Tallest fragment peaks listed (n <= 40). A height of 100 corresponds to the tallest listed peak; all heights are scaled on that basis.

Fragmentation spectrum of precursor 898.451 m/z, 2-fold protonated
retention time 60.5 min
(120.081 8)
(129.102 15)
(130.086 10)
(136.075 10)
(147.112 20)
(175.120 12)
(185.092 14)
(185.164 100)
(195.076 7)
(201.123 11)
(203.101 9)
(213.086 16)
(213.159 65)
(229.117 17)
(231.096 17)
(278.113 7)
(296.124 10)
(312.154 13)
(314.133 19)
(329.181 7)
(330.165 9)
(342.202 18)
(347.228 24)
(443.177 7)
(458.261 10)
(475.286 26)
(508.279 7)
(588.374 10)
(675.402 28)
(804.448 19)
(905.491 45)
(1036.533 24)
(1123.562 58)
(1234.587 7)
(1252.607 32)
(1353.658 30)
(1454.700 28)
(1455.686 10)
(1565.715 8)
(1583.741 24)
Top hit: IVETTESMTESIQSLK (very high)
Chemical formula: C75H130N18O30S
Calculated mass: 1794.8921 Da
Bond coverage: 13 of 15
Species: Mus musculus
Measured neutral mass: 1794.887 Da
Fragment ions: 129.102 [y_1-H2O+], 130.086 [y_1-NH3+], 147.112 [y_1+], 185.092 [int(TT-H2O)], 185.164 [a_2+], 201.123 [int(SI)], 203.101 [int(TT)], 213.086 [int(ET-H2O)], 213.159 [b_2+], 229.117 [int(VE)], 231.096 [int(ET)], 312.154 [int(VET-H2O)], 329.181 [int(SIQ)], 330.165 [int(VET)], 342.202 [b_3+], 347.228 [y_3+], 458.261 [y_4-NH3+], 475.286 [y_4+], 588.374 [y_5+], 675.402 [y_6+], 804.448 [y_7+], 905.491 [y_8+], 1036.533 [y_9+], 1123.562 [y_10+], 1234.587 [y_11-H2O+], 1252.607 [y_11+], 1353.658 [y_12+], 1454.700 [y_13+], 1583.741 [y_14+]

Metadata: The specimen is from Mus musculus. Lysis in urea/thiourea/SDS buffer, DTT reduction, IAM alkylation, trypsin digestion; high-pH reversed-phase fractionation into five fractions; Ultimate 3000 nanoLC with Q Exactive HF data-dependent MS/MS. Conditions of this sample: material: male germ cells; time: round spermatids; fraction: fraction 1. Enzyme: trypsin. Spectra were acquired by HCD fragmentation; the instrument was Q Exactive HF.